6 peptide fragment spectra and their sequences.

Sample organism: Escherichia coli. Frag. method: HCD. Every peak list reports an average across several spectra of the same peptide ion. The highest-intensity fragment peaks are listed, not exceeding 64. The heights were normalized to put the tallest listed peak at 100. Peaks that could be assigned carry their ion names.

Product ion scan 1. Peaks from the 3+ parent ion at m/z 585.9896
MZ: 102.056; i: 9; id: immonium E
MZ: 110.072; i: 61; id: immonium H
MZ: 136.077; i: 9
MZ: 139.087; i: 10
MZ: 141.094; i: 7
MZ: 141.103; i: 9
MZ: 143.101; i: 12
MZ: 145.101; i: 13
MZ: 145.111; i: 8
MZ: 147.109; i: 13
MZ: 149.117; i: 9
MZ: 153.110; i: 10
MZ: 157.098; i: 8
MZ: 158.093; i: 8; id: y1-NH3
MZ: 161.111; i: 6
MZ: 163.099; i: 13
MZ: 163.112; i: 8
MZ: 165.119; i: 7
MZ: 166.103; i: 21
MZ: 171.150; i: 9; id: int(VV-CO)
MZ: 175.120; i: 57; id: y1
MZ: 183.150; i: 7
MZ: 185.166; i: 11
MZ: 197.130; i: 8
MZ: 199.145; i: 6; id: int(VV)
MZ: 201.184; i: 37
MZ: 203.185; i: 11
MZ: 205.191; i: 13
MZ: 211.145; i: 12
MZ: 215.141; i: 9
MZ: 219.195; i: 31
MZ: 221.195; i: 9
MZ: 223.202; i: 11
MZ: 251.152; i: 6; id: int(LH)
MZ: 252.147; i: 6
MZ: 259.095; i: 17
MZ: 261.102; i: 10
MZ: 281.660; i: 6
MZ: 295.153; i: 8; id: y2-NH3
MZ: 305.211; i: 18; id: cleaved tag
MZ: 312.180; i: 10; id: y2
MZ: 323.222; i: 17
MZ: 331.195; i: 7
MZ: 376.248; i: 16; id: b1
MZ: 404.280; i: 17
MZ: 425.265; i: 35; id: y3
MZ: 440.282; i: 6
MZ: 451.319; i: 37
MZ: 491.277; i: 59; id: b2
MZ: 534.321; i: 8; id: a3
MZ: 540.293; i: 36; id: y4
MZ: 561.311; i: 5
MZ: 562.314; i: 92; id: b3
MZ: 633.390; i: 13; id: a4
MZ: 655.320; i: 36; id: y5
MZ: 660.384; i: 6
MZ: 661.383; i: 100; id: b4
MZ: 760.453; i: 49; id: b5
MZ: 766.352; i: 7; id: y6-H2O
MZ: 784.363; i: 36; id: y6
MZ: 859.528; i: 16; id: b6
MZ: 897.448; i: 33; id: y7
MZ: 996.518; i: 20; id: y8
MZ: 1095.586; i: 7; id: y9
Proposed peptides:
1. (+304.21)-ADAVVVLEN(+0.98)DLHR (confidence 99%)
Source protein: NADH-quinone oxidoreductase subunit G (nuoG, P33602)
Taxon: Escherichia coli

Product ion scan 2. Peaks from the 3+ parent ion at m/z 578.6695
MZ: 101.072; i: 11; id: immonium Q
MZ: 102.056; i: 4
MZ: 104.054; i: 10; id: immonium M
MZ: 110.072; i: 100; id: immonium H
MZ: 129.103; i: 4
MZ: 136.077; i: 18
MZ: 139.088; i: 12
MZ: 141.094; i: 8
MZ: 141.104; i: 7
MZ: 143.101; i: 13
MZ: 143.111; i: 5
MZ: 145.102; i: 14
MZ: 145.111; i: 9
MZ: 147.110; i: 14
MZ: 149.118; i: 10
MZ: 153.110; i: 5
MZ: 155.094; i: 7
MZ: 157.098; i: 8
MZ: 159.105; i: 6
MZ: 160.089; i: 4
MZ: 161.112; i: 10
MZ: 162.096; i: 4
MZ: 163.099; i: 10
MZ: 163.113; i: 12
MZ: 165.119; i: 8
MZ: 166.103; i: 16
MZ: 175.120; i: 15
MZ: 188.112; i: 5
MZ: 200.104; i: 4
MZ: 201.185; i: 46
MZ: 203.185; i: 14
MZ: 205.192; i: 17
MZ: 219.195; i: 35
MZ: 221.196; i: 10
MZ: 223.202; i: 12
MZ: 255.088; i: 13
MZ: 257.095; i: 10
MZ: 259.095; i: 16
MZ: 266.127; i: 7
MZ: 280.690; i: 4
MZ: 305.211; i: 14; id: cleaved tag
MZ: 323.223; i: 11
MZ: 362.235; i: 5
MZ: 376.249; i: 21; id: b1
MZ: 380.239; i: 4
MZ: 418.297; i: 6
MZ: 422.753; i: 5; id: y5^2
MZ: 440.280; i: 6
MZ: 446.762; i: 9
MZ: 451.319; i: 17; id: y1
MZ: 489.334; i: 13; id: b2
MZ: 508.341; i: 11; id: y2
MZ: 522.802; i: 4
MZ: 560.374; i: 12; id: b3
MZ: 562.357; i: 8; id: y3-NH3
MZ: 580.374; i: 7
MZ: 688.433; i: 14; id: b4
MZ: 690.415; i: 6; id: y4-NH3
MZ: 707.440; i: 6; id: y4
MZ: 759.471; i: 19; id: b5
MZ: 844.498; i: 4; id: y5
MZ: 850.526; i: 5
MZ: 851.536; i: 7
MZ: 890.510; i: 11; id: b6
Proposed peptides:
1. (+304.21)-ALAQAMHQAGK(+304.21) (confidence 99%)
Source protein: Glyoxalase ElbB (elbB, P0ABU5)
Taxon: Escherichia coli

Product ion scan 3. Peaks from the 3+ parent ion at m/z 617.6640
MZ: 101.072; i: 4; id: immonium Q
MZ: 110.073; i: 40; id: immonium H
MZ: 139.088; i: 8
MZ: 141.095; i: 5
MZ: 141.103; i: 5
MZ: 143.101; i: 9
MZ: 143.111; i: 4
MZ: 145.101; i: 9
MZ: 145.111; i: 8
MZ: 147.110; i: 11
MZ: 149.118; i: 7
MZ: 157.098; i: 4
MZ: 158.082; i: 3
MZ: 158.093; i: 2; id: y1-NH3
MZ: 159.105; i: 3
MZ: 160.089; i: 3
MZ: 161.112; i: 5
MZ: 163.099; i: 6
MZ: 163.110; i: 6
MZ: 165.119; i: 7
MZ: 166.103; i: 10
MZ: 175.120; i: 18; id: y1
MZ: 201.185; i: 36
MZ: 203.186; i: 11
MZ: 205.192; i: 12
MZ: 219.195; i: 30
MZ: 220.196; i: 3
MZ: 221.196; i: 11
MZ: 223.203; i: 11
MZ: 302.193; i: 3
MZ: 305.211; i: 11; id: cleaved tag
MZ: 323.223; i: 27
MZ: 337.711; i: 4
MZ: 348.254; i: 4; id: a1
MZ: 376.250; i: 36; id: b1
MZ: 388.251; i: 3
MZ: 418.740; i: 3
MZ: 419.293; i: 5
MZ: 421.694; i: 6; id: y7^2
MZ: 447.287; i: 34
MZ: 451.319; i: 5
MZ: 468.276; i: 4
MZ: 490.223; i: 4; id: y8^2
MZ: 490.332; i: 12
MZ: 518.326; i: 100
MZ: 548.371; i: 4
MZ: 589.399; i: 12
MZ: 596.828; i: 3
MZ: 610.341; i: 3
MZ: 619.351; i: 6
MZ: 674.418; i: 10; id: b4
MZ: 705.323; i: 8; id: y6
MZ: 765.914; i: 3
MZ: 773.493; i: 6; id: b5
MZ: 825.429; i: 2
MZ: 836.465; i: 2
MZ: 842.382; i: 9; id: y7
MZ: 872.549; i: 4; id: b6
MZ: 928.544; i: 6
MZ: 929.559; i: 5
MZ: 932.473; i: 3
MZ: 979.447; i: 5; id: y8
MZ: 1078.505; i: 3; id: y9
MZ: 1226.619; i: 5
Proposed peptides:
1. (+304.21)-AVQAVVHHNETADR (confidence 99%)
Source protein: 3-hydroxy-5-phosphonooxypentane-2,4-dione thiolase (lsrF, P76143)
Taxon: Escherichia coli

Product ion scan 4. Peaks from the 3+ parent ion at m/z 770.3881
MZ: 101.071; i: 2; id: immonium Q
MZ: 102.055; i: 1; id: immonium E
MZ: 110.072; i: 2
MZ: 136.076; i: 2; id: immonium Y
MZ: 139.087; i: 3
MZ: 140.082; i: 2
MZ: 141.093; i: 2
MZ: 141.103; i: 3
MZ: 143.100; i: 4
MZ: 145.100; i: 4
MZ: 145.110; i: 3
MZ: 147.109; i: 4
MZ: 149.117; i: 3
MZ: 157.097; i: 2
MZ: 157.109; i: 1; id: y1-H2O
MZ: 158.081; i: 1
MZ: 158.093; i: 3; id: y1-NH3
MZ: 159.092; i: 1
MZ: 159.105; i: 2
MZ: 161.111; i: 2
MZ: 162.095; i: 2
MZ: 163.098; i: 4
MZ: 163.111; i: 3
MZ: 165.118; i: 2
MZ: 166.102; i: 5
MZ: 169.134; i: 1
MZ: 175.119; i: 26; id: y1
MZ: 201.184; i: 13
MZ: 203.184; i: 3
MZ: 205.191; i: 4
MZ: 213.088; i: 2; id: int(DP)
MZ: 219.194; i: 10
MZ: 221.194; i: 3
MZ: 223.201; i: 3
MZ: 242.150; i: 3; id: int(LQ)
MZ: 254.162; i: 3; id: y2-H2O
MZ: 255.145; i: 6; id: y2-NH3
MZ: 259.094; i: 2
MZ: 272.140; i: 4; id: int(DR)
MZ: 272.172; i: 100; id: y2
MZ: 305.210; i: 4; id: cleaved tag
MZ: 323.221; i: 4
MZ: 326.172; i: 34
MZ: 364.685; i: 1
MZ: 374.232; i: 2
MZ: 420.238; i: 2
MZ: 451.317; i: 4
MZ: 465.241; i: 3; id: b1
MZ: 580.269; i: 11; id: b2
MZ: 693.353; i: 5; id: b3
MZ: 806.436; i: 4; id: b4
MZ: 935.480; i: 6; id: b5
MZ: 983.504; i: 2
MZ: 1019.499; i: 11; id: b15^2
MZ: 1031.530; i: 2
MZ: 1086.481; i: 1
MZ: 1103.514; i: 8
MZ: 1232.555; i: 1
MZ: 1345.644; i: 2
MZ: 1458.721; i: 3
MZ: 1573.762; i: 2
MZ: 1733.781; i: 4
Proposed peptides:
1. (+304.21)-C(+57.02)DILEPGTLQGYDRDPR (confidence 90%)
Source protein: Glutamine synthetase (glnA, P0A9C5)
Taxon: Escherichia coli

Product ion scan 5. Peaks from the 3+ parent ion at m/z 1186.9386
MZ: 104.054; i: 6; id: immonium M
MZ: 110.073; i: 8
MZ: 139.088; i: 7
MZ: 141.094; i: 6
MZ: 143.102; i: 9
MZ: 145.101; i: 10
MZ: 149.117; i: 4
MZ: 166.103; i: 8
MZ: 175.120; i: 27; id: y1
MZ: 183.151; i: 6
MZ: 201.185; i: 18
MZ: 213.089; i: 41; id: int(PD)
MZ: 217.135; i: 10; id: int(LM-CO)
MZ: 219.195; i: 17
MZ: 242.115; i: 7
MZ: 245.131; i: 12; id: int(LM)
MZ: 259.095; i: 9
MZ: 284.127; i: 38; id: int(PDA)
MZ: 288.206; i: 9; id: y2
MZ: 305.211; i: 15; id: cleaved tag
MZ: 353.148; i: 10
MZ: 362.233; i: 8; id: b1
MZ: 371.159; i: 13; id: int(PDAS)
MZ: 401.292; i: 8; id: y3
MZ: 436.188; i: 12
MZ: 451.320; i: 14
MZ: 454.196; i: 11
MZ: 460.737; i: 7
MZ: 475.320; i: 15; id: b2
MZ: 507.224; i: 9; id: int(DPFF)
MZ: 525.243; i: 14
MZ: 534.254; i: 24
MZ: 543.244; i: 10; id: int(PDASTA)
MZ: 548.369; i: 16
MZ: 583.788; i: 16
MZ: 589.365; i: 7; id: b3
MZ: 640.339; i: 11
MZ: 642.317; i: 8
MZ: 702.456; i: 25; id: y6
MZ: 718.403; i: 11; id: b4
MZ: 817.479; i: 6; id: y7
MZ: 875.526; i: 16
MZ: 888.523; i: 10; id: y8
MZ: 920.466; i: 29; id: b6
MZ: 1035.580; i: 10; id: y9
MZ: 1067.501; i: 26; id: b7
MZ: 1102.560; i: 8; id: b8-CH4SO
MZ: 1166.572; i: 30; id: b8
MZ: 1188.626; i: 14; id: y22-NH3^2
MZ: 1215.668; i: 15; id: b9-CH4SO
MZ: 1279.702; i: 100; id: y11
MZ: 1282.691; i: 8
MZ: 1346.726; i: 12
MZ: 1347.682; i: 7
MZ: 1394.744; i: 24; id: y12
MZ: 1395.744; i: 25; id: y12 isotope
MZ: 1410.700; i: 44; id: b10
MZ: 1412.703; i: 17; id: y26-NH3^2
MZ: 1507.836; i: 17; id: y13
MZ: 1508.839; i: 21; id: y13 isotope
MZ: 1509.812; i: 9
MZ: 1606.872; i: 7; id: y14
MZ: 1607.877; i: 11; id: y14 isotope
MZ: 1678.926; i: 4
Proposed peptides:
1. (+304.21)-GINESDM(+15.99)VLMPDASTAVIDPFFADSTLIIR (confidence 99%)
Source protein: Glutamine synthetase (glnA, P0A9C5)
Taxon: Escherichia coli

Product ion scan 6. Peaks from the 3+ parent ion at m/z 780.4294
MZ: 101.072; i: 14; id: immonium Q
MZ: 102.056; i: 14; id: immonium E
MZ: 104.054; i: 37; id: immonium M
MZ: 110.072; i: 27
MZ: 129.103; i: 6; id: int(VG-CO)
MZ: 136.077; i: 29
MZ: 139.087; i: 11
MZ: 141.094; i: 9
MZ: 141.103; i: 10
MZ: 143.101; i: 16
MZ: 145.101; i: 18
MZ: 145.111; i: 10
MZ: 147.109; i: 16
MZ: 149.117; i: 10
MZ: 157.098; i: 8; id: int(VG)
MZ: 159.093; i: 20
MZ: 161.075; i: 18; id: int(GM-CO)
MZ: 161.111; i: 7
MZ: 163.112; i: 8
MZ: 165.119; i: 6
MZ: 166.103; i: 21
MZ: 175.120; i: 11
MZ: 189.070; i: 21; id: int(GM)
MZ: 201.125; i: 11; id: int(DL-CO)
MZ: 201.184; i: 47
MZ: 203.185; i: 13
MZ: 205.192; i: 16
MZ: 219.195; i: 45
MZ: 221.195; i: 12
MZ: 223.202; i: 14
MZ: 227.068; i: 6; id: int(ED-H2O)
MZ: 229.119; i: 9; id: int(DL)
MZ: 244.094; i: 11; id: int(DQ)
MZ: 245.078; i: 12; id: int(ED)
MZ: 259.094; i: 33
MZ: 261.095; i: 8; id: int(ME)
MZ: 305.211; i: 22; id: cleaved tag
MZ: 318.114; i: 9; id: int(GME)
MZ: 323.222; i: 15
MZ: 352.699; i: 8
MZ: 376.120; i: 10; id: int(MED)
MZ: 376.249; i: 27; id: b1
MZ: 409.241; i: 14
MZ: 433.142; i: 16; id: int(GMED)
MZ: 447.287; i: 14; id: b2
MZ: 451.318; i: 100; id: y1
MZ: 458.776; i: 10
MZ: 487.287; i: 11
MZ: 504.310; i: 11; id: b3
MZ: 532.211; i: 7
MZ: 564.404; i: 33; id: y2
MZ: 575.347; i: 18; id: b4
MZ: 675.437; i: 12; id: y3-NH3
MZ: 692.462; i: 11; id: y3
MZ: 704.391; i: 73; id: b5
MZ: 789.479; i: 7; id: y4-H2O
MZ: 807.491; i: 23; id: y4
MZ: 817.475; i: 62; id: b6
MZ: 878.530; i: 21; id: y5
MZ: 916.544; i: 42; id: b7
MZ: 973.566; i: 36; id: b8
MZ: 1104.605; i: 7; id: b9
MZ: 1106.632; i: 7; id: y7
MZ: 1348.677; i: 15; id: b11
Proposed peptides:
1. (+304.21)-AAGAELVGMEDLADQIK(+304.21) (confidence 99%)
Source protein: Large ribosomal subunit protein uL1 (rplA, P0A7L0)
Taxon: Escherichia coli